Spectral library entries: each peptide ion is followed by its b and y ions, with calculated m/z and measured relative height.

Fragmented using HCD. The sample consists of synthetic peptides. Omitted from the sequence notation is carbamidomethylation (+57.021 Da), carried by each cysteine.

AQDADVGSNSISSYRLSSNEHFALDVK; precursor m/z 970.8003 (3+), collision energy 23
1156.069 / 100.0 = y21++
1356.149 / 47.6 = y25++
1205.604 / 27.3 = y22++
1263.117 / 25.6 = y23++
1298.635 / 21.4 = y24++
315.130 / 18.0 = b3+
200.103 / 16.9 = b2+
501.194 / 14.9 = b5+
926.963 / 14.2 = y16++
246.181 / 13.0 = y2+
1127.559 / 11.2 = y20++
883.447 / 10.0 = y15++
600.262 / 9.1 = b6+
1084.043 / 8.9 = y19++
1333.110 / 7.6 = b25++
386.167 / 6.8 = b4+
1027.021 / 6.7 = y18++
983.505 / 5.7 = y17++
1219.054 / 5.4 = b23++
945.391 / 4.2 = b10+

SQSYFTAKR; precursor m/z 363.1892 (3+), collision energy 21
436.735 / 100.0 = y7++
622.367 / 32.9 = y5+
475.299 / 24.3 = y4+
216.098 / 20.5 = b2+
311.687 / 19.5 = y5++
393.219 / 13.5 = y6++
374.251 / 10.3 = y3+
175.119 / 4.3 = y1+
303.214 / 3.6 = y2+
500.764 / 3.4 = y8++
238.153 / 2.9 = y4++
785.430 / 1.4 = y6+
303.130 / 1.0 = b3+
187.629 / 0.6 = y3++
872.462 / 0.3 = y7+

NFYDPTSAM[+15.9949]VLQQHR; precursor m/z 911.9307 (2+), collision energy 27
642.330 / 100.0 = y11++
1283.652 / 65.3 = y11+
262.119 / 47.0 = b2+
699.843 / 24.7 = y12++
781.375 / 23.5 = y13++
425.182 / 22.7 = b3+
1398.679 / 22.6 = y12+
568.295 / 19.1 = y4+
681.379 / 18.9 = y5+
540.209 / 18.5 = b4+
1085.552 / 15.2 = y9+
927.483 / 14.4 = y7+
440.236 / 13.8 = y3+
998.520 / 11.7 = y8+
175.119 / 10.4 = y1+
312.178 / 10.0 = y2+
780.448 / 8.8 = y6+
1186.600 / 6.6 = y10+
1561.743 / 5.8 = y13+
854.909 / 4.1 = y14++
896.378 / 3.9 = b8+
543.280 / 3.5 = y9++
1043.414 / 3.4 = b9+
738.309 / 2.3 = b6+

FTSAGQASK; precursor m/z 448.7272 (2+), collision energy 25
648.331 / 100.0 = y7+
249.123 / 33.6 = b2+
749.379 / 22.9 = y8+
490.262 / 12.8 = y5+
561.299 / 12.1 = y6+
147.113 / 5.1 = y1+
305.182 / 3.9 = y3+
375.193 / 3.6 = y8++
234.145 / 1.8 = y2+
324.669 / 1.7 = y7++

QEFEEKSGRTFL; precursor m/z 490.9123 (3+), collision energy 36
680.373 / 100.0 = y6+
593.341 / 25.7 = y5+
808.468 / 19.1 = y7+
937.510 / 11.6 = y8+
132.102 / 9.9 = y1+
404.737 / 8.3 = y7++
607.314 / 7.8 = y10++
533.780 / 5.0 = y9++
469.259 / 4.1 = y8++
1066.553 / 3.9 = y9+
279.170 / 3.8 = y2+
536.319 / 2.3 = y4+
258.108 / 2.1 = b2+
671.836 / 1.2 = y11++
380.218 / 1.0 = y3+
670.318 / 1.0 = b11++
405.177 / 0.6 = b3+

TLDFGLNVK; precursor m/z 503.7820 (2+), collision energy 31
792.425 / 100.0 = y7+
677.398 / 23.7 = y6+
530.330 / 22.0 = y5+
215.139 / 19.4 = b2+
360.224 / 10.1 = y3+
147.113 / 9.0 = y1+
905.509 / 4.5 = y8+
246.181 / 3.4 = y2+
453.258 / 3.1 = y8++
330.166 / 1.7 = b3+
473.308 / 1.6 = y4+